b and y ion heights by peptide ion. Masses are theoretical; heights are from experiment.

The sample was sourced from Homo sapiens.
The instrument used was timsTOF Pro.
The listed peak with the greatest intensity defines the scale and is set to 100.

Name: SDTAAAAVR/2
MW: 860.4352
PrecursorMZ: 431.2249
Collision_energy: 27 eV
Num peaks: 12
203.066 25 b2
274.187 29 y2
304.114 19 b3
345.224 41 y3
375.151 20 b4
416.262 62 y4
446.188 15 b5
487.299 100 y5
517.225 29 b6
558.336 68 y6
659.383 60 y7
774.410 31 y8

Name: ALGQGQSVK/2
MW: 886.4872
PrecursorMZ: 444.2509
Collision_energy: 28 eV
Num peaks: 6
333.213 58 y3
461.272 71 y4
518.293 88 y5
646.352 86 y6
703.373 100 y7
816.457 12 y8

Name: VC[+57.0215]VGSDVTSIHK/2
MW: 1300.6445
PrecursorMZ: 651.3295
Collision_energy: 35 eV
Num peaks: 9
260.106 100 b2
359.175 22 b3
484.288 34 y4
585.336 37 y5
684.404 30 y6
799.431 41 y7
886.463 18 y8
943.484 68 y9
1042.553 46 y10

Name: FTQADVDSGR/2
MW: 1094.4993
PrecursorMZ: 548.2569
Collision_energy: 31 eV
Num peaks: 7
319.172 28 y3
434.199 13 y4
533.268 56 y5
648.295 22 y6
719.332 100 y7
847.390 31 y8
948.438 18 y9

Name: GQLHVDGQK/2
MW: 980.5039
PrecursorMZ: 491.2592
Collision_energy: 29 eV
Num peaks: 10
332.193 77 y3
436.230 44 b4
447.220 34 y4
535.299 66 b5
546.288 31 y5
650.326 100 b6
683.347 65 y6
707.347 50 b7
796.431 58 y7
835.406 25 b8

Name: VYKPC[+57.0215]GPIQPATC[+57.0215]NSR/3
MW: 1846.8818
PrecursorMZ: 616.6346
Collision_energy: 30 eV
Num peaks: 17
391.234 37 b3
401.699 62 b7^2
403.185 84 y7^2
488.287 28 b4
536.225 71 y4
637.272 39 y5
648.317 39 b5
705.339 39 b6
708.309 33 y6
793.382 59 y14^2
793.876 72 b14^2
805.362 100 y7
915.476 38 b8
933.421 55 y8
1043.534 34 b9
1046.505 34 y9
1211.624 28 b11